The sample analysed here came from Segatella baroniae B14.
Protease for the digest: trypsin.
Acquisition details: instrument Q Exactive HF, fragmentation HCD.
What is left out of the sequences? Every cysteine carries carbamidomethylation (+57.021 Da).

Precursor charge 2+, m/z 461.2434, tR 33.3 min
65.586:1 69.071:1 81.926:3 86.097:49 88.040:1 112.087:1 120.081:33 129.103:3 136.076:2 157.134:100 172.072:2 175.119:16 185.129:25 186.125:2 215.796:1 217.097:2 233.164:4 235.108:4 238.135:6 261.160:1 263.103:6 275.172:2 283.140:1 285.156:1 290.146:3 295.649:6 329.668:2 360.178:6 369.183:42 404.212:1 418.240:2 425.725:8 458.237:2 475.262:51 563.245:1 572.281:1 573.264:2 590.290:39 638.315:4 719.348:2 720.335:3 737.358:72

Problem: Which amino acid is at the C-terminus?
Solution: Arginine [R].

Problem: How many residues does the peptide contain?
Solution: Length: 8 residues.

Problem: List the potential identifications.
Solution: AIFDGKDR [0.99]

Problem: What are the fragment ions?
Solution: 86.097 imm. L/I | 88.040 imm. D | 112.087 imm. R-NH3 | 120.081 imm. F | 157.134 a2 | 175.119 y1 | 185.129 b2 | 186.125 internal GK | 233.164 internal IF-CO | 235.108 internal FD-CO | 238.135 y4^2 | 261.160 internal IF | 263.103 internal FD | 290.146 y2 | 295.649 y5^2 | 360.178 y6-H2O^2 | 369.183 y6^2 | 418.240 y3 | 425.725 y7^2 | 458.237 y4-NH3 | 475.262 y4 | 572.281 y5-H2O | 573.264 y5-NH3 | 590.290 y5 | 719.348 y6-H2O | 720.335 y6-NH3 | 737.358 y6

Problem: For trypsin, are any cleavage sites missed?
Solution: After K6; 1 in total.